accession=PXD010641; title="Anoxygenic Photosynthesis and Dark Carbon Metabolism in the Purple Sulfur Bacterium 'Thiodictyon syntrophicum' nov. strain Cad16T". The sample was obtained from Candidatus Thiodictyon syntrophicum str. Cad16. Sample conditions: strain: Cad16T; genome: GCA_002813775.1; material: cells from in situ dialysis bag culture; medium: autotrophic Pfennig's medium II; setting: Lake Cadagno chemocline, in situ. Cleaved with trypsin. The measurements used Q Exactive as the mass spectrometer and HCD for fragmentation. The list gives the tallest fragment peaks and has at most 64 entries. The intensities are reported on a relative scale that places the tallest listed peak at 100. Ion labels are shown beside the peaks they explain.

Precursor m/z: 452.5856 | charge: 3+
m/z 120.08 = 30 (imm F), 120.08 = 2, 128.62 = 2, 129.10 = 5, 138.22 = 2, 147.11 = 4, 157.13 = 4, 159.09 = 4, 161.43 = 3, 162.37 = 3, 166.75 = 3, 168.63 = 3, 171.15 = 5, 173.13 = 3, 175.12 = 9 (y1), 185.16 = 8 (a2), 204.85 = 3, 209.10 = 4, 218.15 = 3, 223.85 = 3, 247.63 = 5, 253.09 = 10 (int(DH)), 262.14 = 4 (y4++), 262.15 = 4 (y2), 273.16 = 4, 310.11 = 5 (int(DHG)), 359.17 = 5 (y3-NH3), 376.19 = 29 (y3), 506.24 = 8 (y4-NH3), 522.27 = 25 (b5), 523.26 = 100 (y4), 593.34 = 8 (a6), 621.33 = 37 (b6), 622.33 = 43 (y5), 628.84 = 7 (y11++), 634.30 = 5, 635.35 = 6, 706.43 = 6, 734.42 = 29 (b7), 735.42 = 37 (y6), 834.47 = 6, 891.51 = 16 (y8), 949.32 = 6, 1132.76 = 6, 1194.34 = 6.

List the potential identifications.
* VIDHGVLVFNSR - 0.99

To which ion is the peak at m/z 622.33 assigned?
The m/z 622.33 peak is y5, meaning the last 5 residues (VFNSR), charge 1+.

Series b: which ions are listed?
b5, b6 and b7.

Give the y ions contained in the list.
y1, y2, y3, y4, y5, y6, y8 and y11.

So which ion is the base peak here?
m/z: 523.26 | Ion: y4 | Description: the last 4 residues (FNSR), charge 1+